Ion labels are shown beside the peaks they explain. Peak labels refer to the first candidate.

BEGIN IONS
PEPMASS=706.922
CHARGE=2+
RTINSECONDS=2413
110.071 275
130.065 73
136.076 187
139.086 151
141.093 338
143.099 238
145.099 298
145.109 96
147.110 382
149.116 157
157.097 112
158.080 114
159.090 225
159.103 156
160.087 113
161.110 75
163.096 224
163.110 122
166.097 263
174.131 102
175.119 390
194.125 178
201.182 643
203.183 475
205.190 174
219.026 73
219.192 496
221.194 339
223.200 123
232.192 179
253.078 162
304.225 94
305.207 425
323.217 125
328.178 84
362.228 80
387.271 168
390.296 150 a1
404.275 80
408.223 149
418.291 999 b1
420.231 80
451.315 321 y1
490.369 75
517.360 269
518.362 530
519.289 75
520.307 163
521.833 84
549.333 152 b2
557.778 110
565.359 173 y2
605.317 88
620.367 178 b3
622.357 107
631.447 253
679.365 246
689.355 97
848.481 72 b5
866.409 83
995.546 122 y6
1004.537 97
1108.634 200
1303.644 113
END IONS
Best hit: [iTRAQ8plex]-LMALDNK[iTRAQ8plex]
Match probability: 0.95
Formula: C48[13C]14H109N15[15N]2O17S; Intensity explained: 17%; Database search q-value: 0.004; From protein: Fibronectin type-III domain-containing protein (C7M84_009145, A0A3R7PHX2); Residues: 2242-2248; Measured neutral mass: 1411.829 Da; Cleavage: one end was not made by the enzyme; Residues the ladder does not order: L4-D5

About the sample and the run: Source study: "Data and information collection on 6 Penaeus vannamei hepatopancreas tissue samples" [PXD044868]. The biological source of the sample is Penaeus vannamei. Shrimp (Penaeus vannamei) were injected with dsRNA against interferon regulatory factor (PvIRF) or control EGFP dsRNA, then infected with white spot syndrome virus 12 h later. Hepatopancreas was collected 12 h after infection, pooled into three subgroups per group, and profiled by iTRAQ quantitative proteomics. Sample details: material: hepatopancreas; treatment: white spot syndrome virus infection; time: 12 h post infection. Proteolytic enzyme: trypsin. Source instrument: Q Exactive HF.